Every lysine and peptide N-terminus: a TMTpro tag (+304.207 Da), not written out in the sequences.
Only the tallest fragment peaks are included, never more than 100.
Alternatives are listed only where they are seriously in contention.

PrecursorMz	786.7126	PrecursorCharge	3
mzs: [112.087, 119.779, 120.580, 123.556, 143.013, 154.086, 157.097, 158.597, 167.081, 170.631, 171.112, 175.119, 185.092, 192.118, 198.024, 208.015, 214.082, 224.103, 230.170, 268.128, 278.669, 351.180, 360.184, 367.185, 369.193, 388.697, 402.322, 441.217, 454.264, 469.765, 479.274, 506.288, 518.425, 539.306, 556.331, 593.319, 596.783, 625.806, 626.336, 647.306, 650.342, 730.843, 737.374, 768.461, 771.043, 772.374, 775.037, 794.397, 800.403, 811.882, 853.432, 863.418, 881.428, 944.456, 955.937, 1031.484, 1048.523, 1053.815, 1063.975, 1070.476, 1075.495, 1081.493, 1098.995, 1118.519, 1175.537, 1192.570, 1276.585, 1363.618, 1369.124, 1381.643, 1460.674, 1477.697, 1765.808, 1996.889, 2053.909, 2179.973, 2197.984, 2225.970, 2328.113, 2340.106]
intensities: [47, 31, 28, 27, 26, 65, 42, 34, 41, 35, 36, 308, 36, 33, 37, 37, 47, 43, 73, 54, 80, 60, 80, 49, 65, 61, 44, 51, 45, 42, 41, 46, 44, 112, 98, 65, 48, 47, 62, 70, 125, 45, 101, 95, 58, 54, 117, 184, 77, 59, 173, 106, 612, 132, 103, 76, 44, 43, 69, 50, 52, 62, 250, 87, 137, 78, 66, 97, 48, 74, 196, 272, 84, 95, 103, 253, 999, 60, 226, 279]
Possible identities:
- GSGSGSGSPSTGSSGSSSSPGARR - confident
PTMs: only the fixed ones | Chemical formula: C84[13C]7H153N31[15N]2O40 | Precursor error: +1.3 ppm | Bonds covered: 12 of 23 | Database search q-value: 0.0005 | Protein: Aspartyl/asparaginyl beta-hydroxylase (Asph, Q8BSY0) | Protein positions: 20-43 | Organism: Mus musculus | Precursor neutral mass: 2357.116 Da | Cleavage: one end was not made by the enzyme | Residues the ladder does not order: S2-G3, P9-S10, G12-S13, S14-S19, P20-R23
Fragment ions: y1 = 175.12 | y5 = 556.33 | y5^2 = 278.67 | y11 = 1048.52 | y13 = 1192.57 | y13^2 = 596.78 | y14^2 = 647.31 | y16 = 1477.70 | y20 = 1765.81 | y23 = 1996.89 | b3 = 506.29 | b4 = 593.32 | b5 = 650.34 | b6 = 737.37 | b7 = 794.40 | b8 = 881.43 | y5-NH3 = 539.31 | y6-NH3 = 626.34 | y8-NH3 = 800.40 | y10-NH3 = 944.46 | y11-NH3 = 1031.48 | y12-NH3 = 1118.52 | y13-NH3 = 1175.54 | y14-NH3 = 1276.59 | y15-NH3 = 1363.62 | y16-NH3 = 1460.67 | y16-NH3^2 = 730.84 | b8-H2O = 863.42 | a8 = 853.43 | internal-SP-CO = 157.10 | internal-SP-H2O = 167.08 | internal-SP = 185.09 | imm. R-NH3 = 112.09

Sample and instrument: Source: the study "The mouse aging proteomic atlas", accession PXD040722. The sample was obtained from Mus musculus. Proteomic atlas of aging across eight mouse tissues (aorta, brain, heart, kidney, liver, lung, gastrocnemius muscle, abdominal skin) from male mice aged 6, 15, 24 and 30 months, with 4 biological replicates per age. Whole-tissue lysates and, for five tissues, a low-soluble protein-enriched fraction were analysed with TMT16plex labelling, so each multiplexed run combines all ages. Digestion was done with trypsin. MS/MS acquired on Orbitrap Fusion Lumos.